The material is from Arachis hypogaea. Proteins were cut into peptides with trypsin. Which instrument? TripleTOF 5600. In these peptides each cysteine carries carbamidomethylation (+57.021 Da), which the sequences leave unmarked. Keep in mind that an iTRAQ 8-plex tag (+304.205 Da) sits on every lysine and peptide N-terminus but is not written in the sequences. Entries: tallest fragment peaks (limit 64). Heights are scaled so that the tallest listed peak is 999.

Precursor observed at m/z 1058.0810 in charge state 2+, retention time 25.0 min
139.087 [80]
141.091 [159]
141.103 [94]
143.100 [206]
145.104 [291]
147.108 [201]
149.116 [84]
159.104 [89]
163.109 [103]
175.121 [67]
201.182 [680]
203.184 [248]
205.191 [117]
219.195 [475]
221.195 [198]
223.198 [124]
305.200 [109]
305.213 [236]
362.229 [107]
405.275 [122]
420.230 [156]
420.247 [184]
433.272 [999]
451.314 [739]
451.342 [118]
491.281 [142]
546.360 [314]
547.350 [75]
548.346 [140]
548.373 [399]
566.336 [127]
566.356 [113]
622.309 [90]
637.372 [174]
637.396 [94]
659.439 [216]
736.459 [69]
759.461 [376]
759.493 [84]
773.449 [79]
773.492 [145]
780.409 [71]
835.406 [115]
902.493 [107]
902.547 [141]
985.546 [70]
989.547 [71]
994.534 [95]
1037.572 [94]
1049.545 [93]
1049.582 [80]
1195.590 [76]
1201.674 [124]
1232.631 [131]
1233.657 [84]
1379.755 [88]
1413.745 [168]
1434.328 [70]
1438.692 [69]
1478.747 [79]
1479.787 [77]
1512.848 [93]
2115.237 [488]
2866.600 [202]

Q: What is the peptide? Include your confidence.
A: {"QLLNESNEFVADK": 0.99}

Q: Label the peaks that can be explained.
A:
433.272: b1+
451.314: y1+
546.360: b2+
305.213: intact tag
659.439: b3+
637.372: y3+
773.492: b4+
1232.631: b8+
566.336: y2+
405.275: a1+
994.534: y6-H2O+
1049.582: parent-NH3++
989.547: b6+
736.459: y4+
1438.692: y10-H2O+